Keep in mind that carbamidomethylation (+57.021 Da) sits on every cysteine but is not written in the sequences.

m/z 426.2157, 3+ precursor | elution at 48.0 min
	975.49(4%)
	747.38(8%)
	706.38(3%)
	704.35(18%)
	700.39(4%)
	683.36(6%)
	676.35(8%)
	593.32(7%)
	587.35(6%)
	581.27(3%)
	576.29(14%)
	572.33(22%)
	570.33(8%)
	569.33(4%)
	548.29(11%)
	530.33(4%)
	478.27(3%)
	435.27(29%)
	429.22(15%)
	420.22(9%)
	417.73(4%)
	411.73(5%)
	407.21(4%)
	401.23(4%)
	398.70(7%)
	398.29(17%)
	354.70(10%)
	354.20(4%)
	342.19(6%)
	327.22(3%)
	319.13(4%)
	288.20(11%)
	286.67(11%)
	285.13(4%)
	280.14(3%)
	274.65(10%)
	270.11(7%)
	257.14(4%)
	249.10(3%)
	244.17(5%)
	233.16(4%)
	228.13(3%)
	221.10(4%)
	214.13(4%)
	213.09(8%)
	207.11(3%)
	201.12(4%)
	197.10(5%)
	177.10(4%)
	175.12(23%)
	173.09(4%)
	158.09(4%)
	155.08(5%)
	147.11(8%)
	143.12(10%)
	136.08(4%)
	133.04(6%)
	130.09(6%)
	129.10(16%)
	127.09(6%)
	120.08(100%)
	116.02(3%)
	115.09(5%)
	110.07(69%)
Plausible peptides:
1. FGPDICGPGTKK | 80%
Measured neutral mass: 1275.625 Da
Annotation:
y1+	147.11
y5+	530.33
y6+	587.35
y7+	747.38
y9+	975.49
y1-H2O+	129.10
y1-NH3+	130.09
y6-NH3+	570.33
a2+	177.10
int. GPD	270.11
imm. F	120.08
imm. C(cam)	133.04

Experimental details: The sample was sourced from Bos taurus. Limited proteolysis coupled to mass spectrometry (LiP-MS) was used to map structural changes in the rod cyclic nucleotide-gated channel when it binds calmodulin, directly in native bovine rod outer segment membranes. Membrane suspensions were incubated with increasing amounts of calmodulin (0-3 ug) and briefly digested with proteinase K (LiP), or mock-treated with water as trypsin-only controls, in quadruplicates. Experimental condition: material: rod outer segment membranes. Peptides were produced with trypsin as the protease. Precursors were fragmented using HCD; instrument: Orbitrap Exploris 480.